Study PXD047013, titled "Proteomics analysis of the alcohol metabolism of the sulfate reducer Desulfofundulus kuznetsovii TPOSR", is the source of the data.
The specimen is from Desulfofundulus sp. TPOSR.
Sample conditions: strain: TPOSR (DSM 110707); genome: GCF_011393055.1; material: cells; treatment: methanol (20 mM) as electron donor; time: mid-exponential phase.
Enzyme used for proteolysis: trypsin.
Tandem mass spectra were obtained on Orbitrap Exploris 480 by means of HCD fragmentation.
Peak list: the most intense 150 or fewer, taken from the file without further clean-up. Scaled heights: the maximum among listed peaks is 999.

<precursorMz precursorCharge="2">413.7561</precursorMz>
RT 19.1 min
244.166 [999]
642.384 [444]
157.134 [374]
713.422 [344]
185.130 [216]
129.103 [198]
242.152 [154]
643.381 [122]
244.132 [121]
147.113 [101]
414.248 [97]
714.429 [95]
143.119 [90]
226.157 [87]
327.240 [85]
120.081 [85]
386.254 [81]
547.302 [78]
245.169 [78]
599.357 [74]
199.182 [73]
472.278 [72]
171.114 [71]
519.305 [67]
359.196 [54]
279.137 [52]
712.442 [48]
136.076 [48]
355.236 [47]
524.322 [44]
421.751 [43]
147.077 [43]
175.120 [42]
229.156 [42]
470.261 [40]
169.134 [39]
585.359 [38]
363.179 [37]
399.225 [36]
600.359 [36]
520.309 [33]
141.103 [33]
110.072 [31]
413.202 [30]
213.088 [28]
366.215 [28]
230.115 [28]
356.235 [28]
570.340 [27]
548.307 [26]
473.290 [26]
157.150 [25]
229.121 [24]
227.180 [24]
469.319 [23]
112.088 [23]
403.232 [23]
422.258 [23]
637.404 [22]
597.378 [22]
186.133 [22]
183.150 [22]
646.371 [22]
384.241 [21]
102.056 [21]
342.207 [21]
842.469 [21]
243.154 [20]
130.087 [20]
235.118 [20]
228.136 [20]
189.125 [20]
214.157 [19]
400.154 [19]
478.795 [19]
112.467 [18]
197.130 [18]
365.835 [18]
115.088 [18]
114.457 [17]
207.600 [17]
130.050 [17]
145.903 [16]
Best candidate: LAGIIDPK (near certain, 99%)
PTMs: none
Molecular formula: C38H67N9O11
Calculated mass: 825.4960 Da
Precursor error: +2.0 ppm
Share of listed intensity explained: 64%
Backbone bonds with an ion: 7 of 7
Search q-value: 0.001
Source protein: Aldehyde:ferredoxin oxidoreductase (SAMN02745219_01652, A0A1M6G6R8)
Observed mass: 825.498 Da
Cleavage: one end was not made by the enzyme
What each peak is: 244.166 = y2; 642.384 = y6; 157.134 = a2; 713.422 = y7; 185.130 = b2; 129.103 = y1-H2O; 242.152 = b3; 147.113 = y1; 714.429 = y7 isotope; 143.119 = GI-CO internal; 226.157 = y2-H2O; 327.240 = a4; 245.169 = y2 isotope; 472.278 = y4; 171.114 = GI internal; 359.196 = y3; 355.236 = b4; 585.359 = y5; 399.225 = GIID internal; 213.088 = DP internal; 229.121 = ID internal; 186.133 = b2 isotope; 342.207 = IID internal; 243.154 = b3 isotope; 130.087 = y1-NH3; 214.157 = a3